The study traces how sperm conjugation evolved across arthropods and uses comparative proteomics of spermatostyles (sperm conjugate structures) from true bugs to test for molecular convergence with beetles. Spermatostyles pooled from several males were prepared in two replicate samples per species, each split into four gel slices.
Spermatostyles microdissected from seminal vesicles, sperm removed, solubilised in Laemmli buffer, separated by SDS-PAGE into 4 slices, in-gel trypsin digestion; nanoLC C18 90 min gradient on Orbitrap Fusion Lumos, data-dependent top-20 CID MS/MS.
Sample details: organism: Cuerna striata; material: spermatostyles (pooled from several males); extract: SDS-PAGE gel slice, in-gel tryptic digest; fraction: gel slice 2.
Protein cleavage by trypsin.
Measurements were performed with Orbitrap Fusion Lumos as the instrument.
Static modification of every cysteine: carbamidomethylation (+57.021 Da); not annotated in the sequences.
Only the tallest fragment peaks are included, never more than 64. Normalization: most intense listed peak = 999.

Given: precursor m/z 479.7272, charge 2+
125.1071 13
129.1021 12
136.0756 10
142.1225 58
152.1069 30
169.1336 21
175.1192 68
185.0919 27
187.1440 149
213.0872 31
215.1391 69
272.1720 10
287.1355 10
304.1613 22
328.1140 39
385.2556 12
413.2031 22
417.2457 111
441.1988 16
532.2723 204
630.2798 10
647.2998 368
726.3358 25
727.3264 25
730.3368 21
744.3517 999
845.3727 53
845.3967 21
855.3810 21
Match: IDDDDIPR
Conf.: very likely
Elemental formula: C39H63N11O17; Precursor error: -0.5 ppm; Matched intensity: 5%; Bond coverage: 4 of 7
Peak annotations:
y1 +R: 175.1192
y2 +P: 272.1720
y3 +I: 385.2556
y6 +DDD: 730.3368
Another precursor seems to contribute: LTPDDIER, 2+, precursor 479.75. Ions: b2 215.1391, y2 304.1613, y3 417.2457, y4 532.2723, y5 647.2998, y6 744.3517, y7 845.3967